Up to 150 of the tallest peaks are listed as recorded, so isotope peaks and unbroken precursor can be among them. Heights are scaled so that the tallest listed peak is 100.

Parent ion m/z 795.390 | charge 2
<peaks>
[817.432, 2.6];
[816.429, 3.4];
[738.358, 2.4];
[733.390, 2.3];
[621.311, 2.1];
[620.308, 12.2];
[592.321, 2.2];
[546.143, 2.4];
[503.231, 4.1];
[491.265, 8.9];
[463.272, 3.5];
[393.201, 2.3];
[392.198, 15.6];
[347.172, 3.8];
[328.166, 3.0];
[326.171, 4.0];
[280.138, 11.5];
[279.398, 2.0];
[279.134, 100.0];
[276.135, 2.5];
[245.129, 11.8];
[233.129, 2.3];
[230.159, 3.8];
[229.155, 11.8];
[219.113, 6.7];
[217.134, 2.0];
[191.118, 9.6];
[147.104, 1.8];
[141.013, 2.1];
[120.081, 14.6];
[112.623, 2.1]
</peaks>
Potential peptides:
* AFQPFFVELTMPY, likely
Assignments: 279.134 -> y2, 392.198 -> int PFF, 120.081 -> F immonium, 620.308 -> int PFFVE, 245.129 -> int PF, 280.138 -> y2 iso1, 191.118 -> a2, 491.265 -> int PFFV, 219.113 -> b2, 347.172 -> b3, 276.135 -> int FQ, 738.358 -> b6, 393.201 -> int PFF iso1, 733.390 -> int PFFVEL, 621.311 -> int PFFVE iso1, 217.134 -> int PF-CO

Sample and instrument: Species sampled: Homo sapiens. Sample details: material: sputum. Cleavage enzyme: trypsin. Data were collected on Q Exactive HF.